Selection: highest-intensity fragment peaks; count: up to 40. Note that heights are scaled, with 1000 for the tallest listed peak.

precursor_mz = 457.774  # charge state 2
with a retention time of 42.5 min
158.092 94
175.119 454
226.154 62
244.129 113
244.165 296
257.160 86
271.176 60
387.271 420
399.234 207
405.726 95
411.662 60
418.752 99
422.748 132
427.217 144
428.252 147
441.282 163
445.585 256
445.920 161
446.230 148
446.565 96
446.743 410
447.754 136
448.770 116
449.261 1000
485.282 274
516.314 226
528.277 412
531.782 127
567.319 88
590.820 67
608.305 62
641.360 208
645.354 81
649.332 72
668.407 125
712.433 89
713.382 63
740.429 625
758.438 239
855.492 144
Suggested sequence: RLEEIVR (0.50) or RLEELVR (0.50)
The sequence fits with Ile and with Leu.
Labelled peaks for the first candidate: 175.119 y1+ | 387.271 y3+ | 516.314 y4+ | 645.354 y5+ | 758.438 y6+ | 399.234 b3+ | 528.277 b4+ | 641.360 b5+ | 740.429 b6+ | 158.092 y1-NH3+ | 257.160 y2-NH3+ | 712.433 a6+ | 448.770 p-H2O++ | 449.261 p-NH3++

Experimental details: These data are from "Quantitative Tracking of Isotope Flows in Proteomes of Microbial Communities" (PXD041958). Sample details: organism: acid mine drainage microbial community; material: biofilm; time: time point 0; setting: laboratory bioreactor, 40 °C, aerobic. Enzymatic digestion was performed using trypsin. The mass spectrometer used was LTQ Orbitrap Velos, with CID as the fragmentation method.